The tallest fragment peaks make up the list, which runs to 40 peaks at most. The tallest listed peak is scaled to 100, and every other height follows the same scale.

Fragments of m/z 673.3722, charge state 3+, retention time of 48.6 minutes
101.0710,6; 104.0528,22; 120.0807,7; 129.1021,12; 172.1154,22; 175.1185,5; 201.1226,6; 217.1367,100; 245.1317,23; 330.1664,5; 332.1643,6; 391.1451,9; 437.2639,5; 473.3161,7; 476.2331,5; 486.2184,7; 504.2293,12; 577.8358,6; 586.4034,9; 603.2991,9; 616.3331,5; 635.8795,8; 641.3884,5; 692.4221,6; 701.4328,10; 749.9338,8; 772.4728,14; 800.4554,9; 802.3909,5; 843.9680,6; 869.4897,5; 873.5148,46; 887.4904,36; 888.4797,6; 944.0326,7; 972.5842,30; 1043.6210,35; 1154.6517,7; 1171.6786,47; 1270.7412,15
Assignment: MLSSTDLVQAVTADLGKIR
Match confidence: 0.99
PTMs: none | Monoisotopic mass: 2017.0878 Da | Error: +3.5 ppm | Source protein: Hydroxyethylthiazole kinase (thiM, B2UP55) | Species: Akkermansia muciniphila | Observed mass: 2017.095 Da
Fragment ions:
- immonium Q, 101.07
- immonium M, 104.05
- y1+, 175.12
- int(LS), 201.12
- a2+, 217.14
- b2+, 245.13
- int(TDL), 330.17
- b3+, 332.16
- int(SSTD), 391.15
- y8++, 437.26
- y4+, 473.32
- y11-NH3++, 577.84
- y5+, 586.40
- y12++, 635.88
- y13++, 692.42
- y6+, 701.43
- y14++, 749.93
- y7+, 772.47
- y15++, 800.46
- y16++, 843.97
- y8+, 873.51
- y17++, 887.49
- y18++, 944.03
- y9+, 972.58
- y10+, 1043.62
- y11-NH3+, 1154.65
- y11+, 1171.68
- y12+, 1270.74

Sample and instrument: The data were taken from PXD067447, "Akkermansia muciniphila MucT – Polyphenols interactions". Derived from Akkermansia muciniphila ATCC BAA-835. The peptides result from digestion with trypsin. How were the spectra acquired? On Orbitrap Exploris 480, using HCD.